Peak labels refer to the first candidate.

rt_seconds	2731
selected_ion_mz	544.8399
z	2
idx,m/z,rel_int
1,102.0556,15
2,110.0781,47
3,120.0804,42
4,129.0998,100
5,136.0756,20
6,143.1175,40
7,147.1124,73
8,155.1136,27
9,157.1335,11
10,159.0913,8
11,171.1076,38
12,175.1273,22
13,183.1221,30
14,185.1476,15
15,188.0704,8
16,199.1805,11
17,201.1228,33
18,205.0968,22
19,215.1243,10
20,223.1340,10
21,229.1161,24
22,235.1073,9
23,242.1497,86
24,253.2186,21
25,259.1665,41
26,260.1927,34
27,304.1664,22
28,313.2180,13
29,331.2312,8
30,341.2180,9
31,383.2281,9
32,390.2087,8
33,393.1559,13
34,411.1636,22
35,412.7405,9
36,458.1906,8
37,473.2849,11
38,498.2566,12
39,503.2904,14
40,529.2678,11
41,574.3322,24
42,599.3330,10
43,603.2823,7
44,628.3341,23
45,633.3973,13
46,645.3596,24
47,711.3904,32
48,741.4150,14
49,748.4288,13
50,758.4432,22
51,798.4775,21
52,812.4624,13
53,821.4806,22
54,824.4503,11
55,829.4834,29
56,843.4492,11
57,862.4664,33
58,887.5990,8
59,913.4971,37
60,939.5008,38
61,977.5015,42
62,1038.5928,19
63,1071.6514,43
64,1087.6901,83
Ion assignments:
- imm(Y), 136.0756
- y1, 147.1124
- y2, 260.1927
- y3, 331.2312
- b3, 383.2281
- b4-17, 529.2678
- b5-17, 628.3341
- b5, 645.3596
- b6-17, 741.4150
- b6, 758.4432
- b7-17, 812.4624
- y7, 821.4806
- b7, 829.4834
Peptide: (+26)-KLDYVLALK
Chance of being right: 0.60

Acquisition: Peptides were produced with trypsin as the protease.